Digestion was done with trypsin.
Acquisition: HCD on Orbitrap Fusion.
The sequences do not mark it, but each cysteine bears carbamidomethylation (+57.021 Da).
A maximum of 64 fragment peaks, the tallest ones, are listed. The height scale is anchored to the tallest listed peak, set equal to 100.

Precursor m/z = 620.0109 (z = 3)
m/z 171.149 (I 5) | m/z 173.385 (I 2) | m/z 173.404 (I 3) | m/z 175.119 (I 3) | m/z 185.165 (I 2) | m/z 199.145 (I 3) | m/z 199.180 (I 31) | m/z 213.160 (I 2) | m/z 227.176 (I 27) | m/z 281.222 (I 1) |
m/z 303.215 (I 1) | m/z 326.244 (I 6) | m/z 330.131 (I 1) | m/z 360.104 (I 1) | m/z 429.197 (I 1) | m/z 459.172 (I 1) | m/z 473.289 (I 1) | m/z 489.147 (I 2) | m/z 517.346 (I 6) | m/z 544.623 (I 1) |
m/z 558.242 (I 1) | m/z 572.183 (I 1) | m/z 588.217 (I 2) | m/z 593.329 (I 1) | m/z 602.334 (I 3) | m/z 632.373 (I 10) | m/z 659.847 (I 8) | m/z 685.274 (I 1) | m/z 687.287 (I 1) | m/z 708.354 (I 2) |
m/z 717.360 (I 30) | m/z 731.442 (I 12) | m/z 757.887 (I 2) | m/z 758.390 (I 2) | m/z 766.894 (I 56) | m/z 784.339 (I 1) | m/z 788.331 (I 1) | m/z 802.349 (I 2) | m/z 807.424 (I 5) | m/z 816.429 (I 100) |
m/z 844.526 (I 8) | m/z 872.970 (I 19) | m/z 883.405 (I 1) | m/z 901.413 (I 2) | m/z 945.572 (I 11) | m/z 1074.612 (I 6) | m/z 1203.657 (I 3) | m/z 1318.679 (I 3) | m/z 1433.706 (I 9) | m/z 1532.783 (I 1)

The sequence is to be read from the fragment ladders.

In neutral form, the 3+ precursor at m/z 620.0109 has a mass of 1857.011 Da.

y ions: C-terminus first, starting mass water plus a proton (19.018):
y1 175.119: +156.101 = R
y2 303.215: +128.096 = K
y4 517.346: +214.131 = a gap consistent with L/I + T
y5 632.373: +115.027 = D
y6 731.442: +99.069 = V
y7 844.526: +113.084 = L/I
y8 945.572: +101.046 = T
y9 1074.612: +129.040 = E
y10 1203.657: +129.045 = E
y11 1318.679: +115.022 = D
y12 1433.706: +115.027 = D
y13 1532.783: +99.077 = V
The gap from the last y ion to the whole peptide (MH+) is 325.24, which corresponds to a gap of unknown composition

b-ion ladder, read starting at the N-terminus, from a single proton (1.007):
b2 227.176: +226.169 = a gap consistent with L/I + L/I
b3 326.244: +99.068 = V

Reading, N- to C-terminus: (226.169 Da)VVDDEETLVD(214.131 Da)KR (unresolved stretches are given as masses). L is written for L/I.

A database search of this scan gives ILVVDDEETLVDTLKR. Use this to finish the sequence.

IL accounts for the 226.169 gap (calc. 226.168).
TL accounts for the 214.131 gap (calc. 214.132).
The peptide's calculated mass is 1857.010 Da.

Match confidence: 99%
Ion assignments:
| m/z | ion |
|---|---|
| 816.429 | y14^2 |
| 766.894 | y13^2 |
| 199.180 | a2 |
| 717.360 | y12^2 |
| 227.176 | b2 |
| 872.970 | y15^2 |
| 731.442 | y6 |
| 945.572 | y8 |
| 632.373 | y5 |
| 1433.706 | y12 |
| 659.847 | y11^2 |
| 844.526 | y7 |
| 1074.612 | y9 |
| 326.244 | b3 |
| 517.346 | y4 |
| 807.424 | y14-H2O^2 |
| 171.149 | int VV-CO |
| 602.334 | y10^2 |
| 1318.679 | y11 |
| 1203.657 | y10 |
| 199.145 | int VV |
| 175.119 | y1 |
| 213.160 | int LV |
| 185.165 | int LV-CO |
| 708.354 | y12-H2O^2 |
| 758.390 | y13-H2O^2 M+1 |
| 757.887 | y13-H2O^2 |
| 489.147 | int DDEE |
| 1532.783 | y13 |
| 459.172 | int VDDE |
| 303.215 | y2 |
| 593.329 | y10-H2O^2 |
| 330.131 | int VDD |
| 360.104 | int DDE |
| 473.289 | y8^2 |
| 429.197 | int VVDD |
| 544.623 | y14^3 |